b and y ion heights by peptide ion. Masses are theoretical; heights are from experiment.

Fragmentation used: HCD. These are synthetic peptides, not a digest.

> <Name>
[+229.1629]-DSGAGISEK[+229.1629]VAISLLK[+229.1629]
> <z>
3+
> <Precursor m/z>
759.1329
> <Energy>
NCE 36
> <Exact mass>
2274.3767
Peak m/z  abundance ion
345.197   33        b1
376.276   97        y1
432.229   10        b2
489.251   7         b3
489.360   50        y2
560.288   13        b4
602.444   22        y3
617.309   16        b5
652.367   74        b9 2+
665.465   34        y8 2+
689.476   72        y4
701.901   77        b10 2+
729.987   12        y9 2+
730.393   20        b6
737.419   100       b11 2+
773.503   24        y10 2+
793.961   64        b12 2+
802.560   40        y5
817.425   11        b7
830.045   3         y11 2+
837.477   41        b13 2+
858.555   18        y12 2+
873.597   56        y6
894.019   37        b14 2+
922.585   16        y14 2+
946.468   20        b8
950.561   29        b15 2+
966.101   42        y15 2+
972.665   21        y7
1303.726  3         b9
1402.794  4         b10
1473.831  4         b11
1545.998  3         y10
1586.915  4         b12
$$$$

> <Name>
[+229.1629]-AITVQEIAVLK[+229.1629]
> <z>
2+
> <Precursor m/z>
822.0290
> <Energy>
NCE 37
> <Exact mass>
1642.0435
Peak m/z  abundance ion
301.207   100       b1
376.276   92        y1
414.291   83        b2
489.360   83        y2
515.339   89        b3
588.428   49        y3
614.407   57        b4
659.465   67        y4
742.466   45        b5
772.549   38        y5
871.509   89        b6
901.592   29        y6
984.593   45        b7
1029.651  39        y7
1055.630  55        b8
1128.719  19        y8
1154.698  34        b9
1229.767  30        y9
1267.782  10        b10
1342.851  12        y10
$$$$

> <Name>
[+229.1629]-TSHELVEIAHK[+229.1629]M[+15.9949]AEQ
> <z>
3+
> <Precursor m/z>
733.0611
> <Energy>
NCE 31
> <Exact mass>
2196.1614
Peak m/z  abundance ion
147.076   6         y1
276.119   1         y2
278.158   4         b3 2+
331.218   3         b1
342.679   35        b4 2+
399.221   41        b5 2+
418.250   2         b2
448.756   28        b6 2+
494.192   3         y4
494.758   16        y6 2+
513.277   100       b7 2+
530.276   8         y7 2+
555.309   7         b3
569.819   22        b8 2+
586.818   8         y8 2+
605.337   17        b9 2+
651.340   3         y9 2+
673.867   10        b10 2+
757.416   2         y11 2+
797.435   9         b5
851.449   13        y5
852.496   12        b11 2+
896.504   8         b6
933.983   2         y14 2+
988.508   21        y6
1025.547  15        b7
1026.053  2         b14 2+
1059.545  11        y7
1138.631  5         b8
1172.630  3         y8
1209.668  12        b9
1301.672  3         y9
$$$$

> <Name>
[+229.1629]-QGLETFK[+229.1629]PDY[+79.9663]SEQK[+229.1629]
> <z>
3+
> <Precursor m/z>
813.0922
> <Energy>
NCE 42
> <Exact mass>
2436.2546
Peak m/z  abundance ion
120.081   12        immonium F
358.229   64        b1
376.276   100       y1
415.250   44        b2
504.334   43        y2
528.334   37        b3
631.879   37        b7 2+
633.377   12        y3
657.377   48        b4
720.409   20        y4
737.919   47        b9 2+
758.425   35        b5
905.493   30        b6
963.439   21        y5
1175.518  38        y7
$$$$

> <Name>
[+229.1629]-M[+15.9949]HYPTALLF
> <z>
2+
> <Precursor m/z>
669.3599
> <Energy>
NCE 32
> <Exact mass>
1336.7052
Peak m/z  abundance ion
166.086   6         y1
279.170   10        y2
387.694   4         b4 2+
438.218   37        b5 2+
473.736   100       b6 2+
514.265   18        b2
530.278   33        b7 2+
586.820   4         b8 2+
661.392   2         y6
677.328   54        b3
875.428   3         b5
946.465   16        b6
1059.549  13        b7
$$$$

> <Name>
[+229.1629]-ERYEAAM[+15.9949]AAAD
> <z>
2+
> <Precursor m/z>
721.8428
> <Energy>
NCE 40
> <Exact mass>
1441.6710
Peak m/z  abundance ion
134.045   16        y1
205.082   29        y2
276.119   4         y3
359.213   5         b1
439.732   19        b5 2+
475.251   74        b6 2+
515.314   5         b2
548.768   100       b7 2+
584.287   29        b8 2+
619.805   9         b9 2+
807.420   7         b4
878.457   7         b5
949.494   17        b6
1096.529  3         b7
1167.567  1         b8
$$$$

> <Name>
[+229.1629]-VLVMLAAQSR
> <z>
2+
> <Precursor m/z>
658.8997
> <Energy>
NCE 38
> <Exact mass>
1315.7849
Peak m/z  abundance ion
175.119   49        y1
262.151   9         y2
329.239   100       b1
390.210   5         y3
442.323   64        b2
461.247   10        y4
532.284   17        y5
541.391   57        b3
645.368   20        y6
672.432   73        b4
776.408   43        y7
785.516   44        b5
856.553   35        b6
875.477   47        y8
927.590   19        b7
988.561   88        y9
1055.648  2         b8
$$$$

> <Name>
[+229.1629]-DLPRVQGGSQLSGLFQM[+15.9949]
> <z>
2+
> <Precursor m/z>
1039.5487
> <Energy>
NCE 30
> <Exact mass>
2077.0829
Peak m/z  abundance ion
166.053   14        y1
294.112   43        y2
345.197   89        b1
441.180   36        y3
458.281   29        b2
554.264   4         y4
611.286   7         y5
634.351   14        b10 2+
690.893   14        b11 2+
698.318   7         y6
711.435   4         b4
734.409   18        b12 2+
762.920   50        b13 2+
810.503   7         b5
819.462   100       b14 2+
892.996   79        b15 2+
938.562   11        b6
957.026   93        b16 2+
995.584   4         b7
1267.696  11        b10
1380.780  14        b11
1467.812  11        b12
1524.833  7         b13
1620.816  4         y15
1637.917  14        b14
1733.900  7         y16
1784.986  11        b15
$$$$

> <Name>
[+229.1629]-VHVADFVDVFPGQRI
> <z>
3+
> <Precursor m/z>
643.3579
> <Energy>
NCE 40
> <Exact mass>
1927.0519
Peak m/z  abundance ion
233.652   12        b2 2+
283.187   16        b3 2+
285.672   7         y5 2+
288.203   2         y2
318.705   11        b4 2+
329.239   12        b1
376.219   100       b5 2+
416.262   1         y3
449.753   12        b6 2+
466.298   51        b2
473.283   8         y4
499.287   2         b7 2+
556.801   15        b8 2+
565.366   11        b3
570.336   38        y5
636.403   6         b4
717.404   14        y6
751.430   22        b5
816.473   10        y7
898.498   4         b6
931.500   11        y8
1030.568  3         y9
1112.594  4         b8
$$$$

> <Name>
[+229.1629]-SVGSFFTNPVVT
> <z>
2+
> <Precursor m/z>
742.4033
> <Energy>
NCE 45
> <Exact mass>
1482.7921
Peak m/z  abundance ion
219.134   5         y2
317.202   28        b1
318.202   1         y3
415.255   2         y4
416.271   24        b2
473.292   24        b3
560.324   86        b4
707.393   100       b5
854.461   35        b6
955.509   14        b7
1069.552  20        b8
$$$$

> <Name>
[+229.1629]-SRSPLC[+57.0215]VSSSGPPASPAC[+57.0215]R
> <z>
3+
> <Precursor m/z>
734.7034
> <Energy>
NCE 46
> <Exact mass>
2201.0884
Peak m/z  abundance ion
175.119   100       y1
237.155   57        b2 2+
280.671   17        b3 2+
317.202   43        b1
329.198   9         b4 2+
335.150   11        y2
385.740   17        b5 2+
406.187   11        y3
465.755   53        b6 2+
473.303   28        b2
503.239   49        y4
558.805   15        b8 2+
560.335   4         b3
590.271   30        y5
645.837   4         b10 2+
657.388   9         b4
661.309   30        y6
674.348   9         b11 2+
758.361   45        y7
770.472   17        b5
855.414   6         y8
912.436   9         y9
930.503   9         b6
999.468   2         y10
1086.500  2         y11
1173.532  4         y12
1290.667  4         b10
1347.689  2         b11
$$$$

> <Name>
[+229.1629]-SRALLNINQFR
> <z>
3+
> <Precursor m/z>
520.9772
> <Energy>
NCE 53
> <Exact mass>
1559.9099
Peak m/z  abundance ion
175.119   100       y1
237.155   79        b2 2+
272.674   20        b3 2+
317.202   28        b1
322.187   23        y2
329.216   19        b4 2+
385.758   25        b5 2+
442.779   95        b6 2+
450.246   13        y3
473.303   12        b2
499.321   84        b7 2+
544.340   7         b3
556.343   8         b8 2+
564.289   24        y4
657.424   8         b4
677.373   11        y5
770.509   7         b5
791.416   11        y6
884.552   16        b6
904.500   7         y7
1017.584  3         y8
1088.621  3         y9
$$$$

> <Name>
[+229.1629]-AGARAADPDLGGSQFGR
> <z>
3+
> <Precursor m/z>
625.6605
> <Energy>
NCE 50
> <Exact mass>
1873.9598
Peak m/z  abundance ion
120.081   69        immonium F
175.119   69        y1
232.140   15        y2
293.187   46        b4 2+
301.207   26        b1
328.706   7         b5 2+
358.229   32        b2
364.224   11        b6 2+
379.209   14        y3
411.217   7         y8 2+
421.738   100       b7 2+
429.266   48        b3
527.778   49        b9 2+
641.341   7         b12 2+
708.342   26        y7
727.441   6         b6
821.426   57        y8
822.421   20        b15 2+
842.468   15        b7
936.453   11        y9
1033.506  28        y10
$$$$